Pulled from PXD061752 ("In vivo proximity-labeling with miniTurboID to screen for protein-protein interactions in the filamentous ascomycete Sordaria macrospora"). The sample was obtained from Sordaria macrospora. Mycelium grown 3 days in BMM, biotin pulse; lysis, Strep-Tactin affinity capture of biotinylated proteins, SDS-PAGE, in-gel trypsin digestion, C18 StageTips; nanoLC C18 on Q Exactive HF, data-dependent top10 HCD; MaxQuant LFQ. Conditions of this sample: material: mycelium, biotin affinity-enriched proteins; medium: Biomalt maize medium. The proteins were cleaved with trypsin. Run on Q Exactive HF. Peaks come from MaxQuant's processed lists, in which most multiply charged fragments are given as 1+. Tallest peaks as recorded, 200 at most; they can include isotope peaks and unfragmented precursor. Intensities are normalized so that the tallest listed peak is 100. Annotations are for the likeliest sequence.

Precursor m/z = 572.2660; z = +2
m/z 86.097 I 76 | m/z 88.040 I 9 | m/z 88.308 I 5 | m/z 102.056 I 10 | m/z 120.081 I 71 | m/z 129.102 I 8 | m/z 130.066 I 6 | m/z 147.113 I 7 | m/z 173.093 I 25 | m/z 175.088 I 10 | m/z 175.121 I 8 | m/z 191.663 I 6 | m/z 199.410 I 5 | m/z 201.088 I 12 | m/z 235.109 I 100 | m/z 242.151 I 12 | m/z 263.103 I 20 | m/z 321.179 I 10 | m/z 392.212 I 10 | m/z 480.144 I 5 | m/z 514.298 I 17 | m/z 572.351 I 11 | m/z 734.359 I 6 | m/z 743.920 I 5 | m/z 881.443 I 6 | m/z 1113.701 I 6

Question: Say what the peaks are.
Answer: 235.109 (a2) | 86.097 (imm. L/I) | 120.081 (imm. F) | 263.103 (b2) | 392.212 (y4) | 321.179 (y3) | 88.040 (a1) | 129.102 (y1-H2O) | 147.113 (y1) | 734.359 (y7) | 881.443 (y8)

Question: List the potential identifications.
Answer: DFFDNIASSK (strong, 90%)

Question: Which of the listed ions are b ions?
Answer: b2.

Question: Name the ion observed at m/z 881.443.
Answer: m/z 881.443 corresponds to y8, i.e. the last 8 residues (FDNIASSK), charge 1+.